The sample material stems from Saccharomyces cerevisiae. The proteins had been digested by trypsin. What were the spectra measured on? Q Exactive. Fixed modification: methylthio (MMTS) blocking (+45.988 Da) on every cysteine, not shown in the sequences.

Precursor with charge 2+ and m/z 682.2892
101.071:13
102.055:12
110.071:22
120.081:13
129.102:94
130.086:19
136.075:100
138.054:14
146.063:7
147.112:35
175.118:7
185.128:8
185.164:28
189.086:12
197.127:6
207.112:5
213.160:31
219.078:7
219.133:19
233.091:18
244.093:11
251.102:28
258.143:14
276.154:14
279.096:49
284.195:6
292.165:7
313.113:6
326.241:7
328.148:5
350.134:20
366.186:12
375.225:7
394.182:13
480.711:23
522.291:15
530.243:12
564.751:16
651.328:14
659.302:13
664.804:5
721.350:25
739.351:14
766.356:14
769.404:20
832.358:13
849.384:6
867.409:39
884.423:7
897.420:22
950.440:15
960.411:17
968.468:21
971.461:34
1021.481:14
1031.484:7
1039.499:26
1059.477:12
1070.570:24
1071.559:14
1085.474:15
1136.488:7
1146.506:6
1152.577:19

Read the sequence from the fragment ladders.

In neutral form, the 2+ precursor at m/z 682.2892 has a mass of 1362.564 Da.

The y series is read from the C-terminus and starts from water plus a proton (19.018):
y1 147.112: +128.094 = K
y2 276.154: +129.042 = E
y3 375.225: +99.071 = V
y4 522.291: +147.066 = F
y5 651.328: +129.037 = E
y6 766.356: +115.028 = D
y7 867.409: +101.053 = T
y9 1085.474: +218.065 = possibly A + M(+15.99), or M + S (order not shown)
Remaining mass between the last y ion and MH+: 278.10 = possibly D + Y, or F + M (order not shown)

Start at 1.007 (a proton) and follow the b series from the N-terminus:
b2 279.096: +278.089 = possibly D + Y, or M + M(+15.99) (order not shown)
b3 350.134: +71.038 = A

Joining the ladders at b 350.134 and y 867.409: 147.04 = M(+15.99)

So far the sequence reads {278.089}AM(ox)TDEFVEK, with masses in place of the unread parts.

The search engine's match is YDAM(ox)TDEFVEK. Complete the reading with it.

YD accounts for the 278.089 gap (calc. 278.090).
Its calculated mass is 1362.565 Da, and the precursor gives 1362.564.

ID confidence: 0.99
Peak labels: E immonium = 102.055 | F immonium = 120.081 | y1-H2O = 129.102 | y1-NH3 = 130.086 | Y immonium = 136.075 | y1 = 147.112 | a2 = 251.102 | y2-H2O = 258.143 | y2 = 276.154 | b2 = 279.096 | b3 = 350.134 | y3 = 375.225 | y4 = 522.291 | y5 = 651.328 | y6 = 766.356 | y7-H2O = 849.384 | y7 = 867.409 | y8-CH4SO = 950.440 | y9-CH4SO = 1021.481 | y9 = 1085.474